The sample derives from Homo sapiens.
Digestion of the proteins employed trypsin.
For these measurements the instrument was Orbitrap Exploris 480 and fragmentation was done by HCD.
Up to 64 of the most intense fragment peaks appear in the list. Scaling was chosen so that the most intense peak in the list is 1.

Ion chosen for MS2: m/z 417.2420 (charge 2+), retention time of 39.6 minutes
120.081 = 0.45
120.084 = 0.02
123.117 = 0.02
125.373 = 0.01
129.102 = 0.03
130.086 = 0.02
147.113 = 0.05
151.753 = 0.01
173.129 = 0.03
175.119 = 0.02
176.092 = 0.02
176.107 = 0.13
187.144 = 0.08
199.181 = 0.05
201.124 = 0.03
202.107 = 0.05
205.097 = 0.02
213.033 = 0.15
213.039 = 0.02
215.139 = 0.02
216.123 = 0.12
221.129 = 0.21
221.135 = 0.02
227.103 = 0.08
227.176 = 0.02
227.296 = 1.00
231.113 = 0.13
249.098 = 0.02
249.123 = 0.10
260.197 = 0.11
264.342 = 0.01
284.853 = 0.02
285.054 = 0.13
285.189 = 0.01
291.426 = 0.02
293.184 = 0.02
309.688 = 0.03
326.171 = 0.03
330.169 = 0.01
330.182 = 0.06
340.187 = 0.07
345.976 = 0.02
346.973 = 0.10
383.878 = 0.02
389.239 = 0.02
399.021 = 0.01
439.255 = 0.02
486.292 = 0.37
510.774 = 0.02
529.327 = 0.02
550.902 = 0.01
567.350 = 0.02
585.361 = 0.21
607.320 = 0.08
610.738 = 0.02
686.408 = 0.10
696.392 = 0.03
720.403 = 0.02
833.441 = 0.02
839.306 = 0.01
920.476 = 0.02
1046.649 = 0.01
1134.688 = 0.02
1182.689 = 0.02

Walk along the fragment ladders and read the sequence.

Since the precursor at m/z 417.2420 has charge 2+, its neutral mass is 832.469 Da.

From a start of water plus a proton (19.018), the y ions read from the C-terminal end:
y1 147.113: +128.095 = K
y2 260.197: +113.084 = L/I
y3 389.239: +129.042 = E
y4 486.292: +97.053 = P
y5 585.361: +99.069 = V
y6 686.408: +101.047 = T
Step from the final y ion to the whole peptide (MH+): 147.07 = F

It matches FTVPEIK, which is 832.469 Da by calculation. These steps cannot tell L from I.

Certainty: 0.99
Peak annotations:
120.08,immonium F
129.10,y1-H2O
130.09,y1-NH3
147.11,y1
173.13,internal TV-CO
201.12,internal TV
221.13,a2
227.10,internal PE
231.11,b2-H2O
249.12,b2
260.20,y2
293.18,y5^2
326.17,internal VPE
330.18,b3-H2O
340.19,internal PEI
389.24,y3
439.26,internal VPEI
486.29,y4
567.35,y5-H2O
585.36,y5
686.41,y6